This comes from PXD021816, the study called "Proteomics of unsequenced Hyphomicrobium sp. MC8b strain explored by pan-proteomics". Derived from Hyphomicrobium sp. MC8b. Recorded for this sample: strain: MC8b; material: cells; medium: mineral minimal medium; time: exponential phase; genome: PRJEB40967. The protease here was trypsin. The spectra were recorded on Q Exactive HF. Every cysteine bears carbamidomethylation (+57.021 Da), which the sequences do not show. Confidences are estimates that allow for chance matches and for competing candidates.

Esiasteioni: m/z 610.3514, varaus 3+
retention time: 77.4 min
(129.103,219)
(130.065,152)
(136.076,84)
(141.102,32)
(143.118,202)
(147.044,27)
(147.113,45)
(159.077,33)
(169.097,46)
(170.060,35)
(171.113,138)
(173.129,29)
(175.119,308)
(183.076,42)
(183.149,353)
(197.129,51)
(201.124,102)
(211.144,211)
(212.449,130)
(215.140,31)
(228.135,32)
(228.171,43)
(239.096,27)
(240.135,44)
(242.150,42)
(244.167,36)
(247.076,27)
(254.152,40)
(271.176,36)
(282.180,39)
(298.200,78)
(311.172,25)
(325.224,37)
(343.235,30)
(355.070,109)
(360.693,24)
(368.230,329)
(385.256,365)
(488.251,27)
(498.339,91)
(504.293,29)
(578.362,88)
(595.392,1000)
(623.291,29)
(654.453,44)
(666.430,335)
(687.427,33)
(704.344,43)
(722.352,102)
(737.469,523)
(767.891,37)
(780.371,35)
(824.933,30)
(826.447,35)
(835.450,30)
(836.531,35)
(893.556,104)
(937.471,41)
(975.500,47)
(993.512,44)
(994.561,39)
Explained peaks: 175.119 is y(1) +R | 385.256 is y(3) +PI | 498.339 is y(4) +L | 595.392 is y(5) +P | 298.200 is y(5)(2+) | 666.430 is y(6) +A | 737.469 is y(7) +A | 836.531 is y(8) +V | 893.556 is y(9) +G | 247.076 is b(2) +MD | 623.291 is b(5) +KFT | 722.352 is b(6) +V | 993.512 is b(9) +LTG | 271.176 is y(2)-17 | 368.230 is y(3)-17 | 578.362 is y(5)-17 | 704.344 is b(6)-18 | 975.500 is b(9)-18 | 488.251 is b(9)-18(2+) | 141.102 is int. AP-28 | 143.118 is int. VA-28 | 159.077 is int. TG | 169.097 is int. AP | 171.113 is int. VA | 173.129 is int. TV-28 | 183.149 is int. PL-28 | 197.129 is int. LT-18 | 201.124 is int. TV | 211.144 is int. PL | 215.140 is int. LT | 228.135 is int. GVA | 240.135 is int. AAP | 242.150 is int. VAA | 282.180 is int. APL
Candidate: MDKFTVLTGVAAPLPIR
Estimated confidence: confident
Runners-up: none
Modified residues: none | Elemental formula: C84H141N21O22S | Theoretical neutral mass: 1828.0281 Da | Residues whose order the peaks leave open: M1-D2, K3-T5, L7-T8, P15-I16